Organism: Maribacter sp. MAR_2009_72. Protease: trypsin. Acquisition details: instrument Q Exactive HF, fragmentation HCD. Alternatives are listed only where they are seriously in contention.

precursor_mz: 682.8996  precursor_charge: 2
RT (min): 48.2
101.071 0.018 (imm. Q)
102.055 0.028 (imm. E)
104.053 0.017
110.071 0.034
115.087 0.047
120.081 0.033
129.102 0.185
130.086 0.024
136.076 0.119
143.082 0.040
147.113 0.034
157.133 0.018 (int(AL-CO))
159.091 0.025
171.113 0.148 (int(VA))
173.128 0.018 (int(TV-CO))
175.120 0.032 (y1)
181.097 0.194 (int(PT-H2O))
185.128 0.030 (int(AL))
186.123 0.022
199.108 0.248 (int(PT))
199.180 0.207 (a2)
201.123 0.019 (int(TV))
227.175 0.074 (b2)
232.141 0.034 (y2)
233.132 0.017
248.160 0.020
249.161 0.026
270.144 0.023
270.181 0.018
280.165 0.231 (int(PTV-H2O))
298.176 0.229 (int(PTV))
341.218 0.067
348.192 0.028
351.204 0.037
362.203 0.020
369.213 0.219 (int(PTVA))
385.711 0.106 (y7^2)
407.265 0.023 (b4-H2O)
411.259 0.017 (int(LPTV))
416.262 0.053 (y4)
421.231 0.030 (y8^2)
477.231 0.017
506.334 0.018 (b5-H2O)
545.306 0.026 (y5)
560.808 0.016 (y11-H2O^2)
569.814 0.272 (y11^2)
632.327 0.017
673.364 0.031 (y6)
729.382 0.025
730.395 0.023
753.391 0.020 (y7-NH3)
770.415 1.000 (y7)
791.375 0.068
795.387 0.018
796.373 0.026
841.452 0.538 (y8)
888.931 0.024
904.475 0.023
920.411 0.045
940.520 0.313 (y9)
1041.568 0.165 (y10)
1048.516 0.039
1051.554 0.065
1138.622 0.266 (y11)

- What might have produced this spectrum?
  LLPTVAPQEALGR - secure, 99%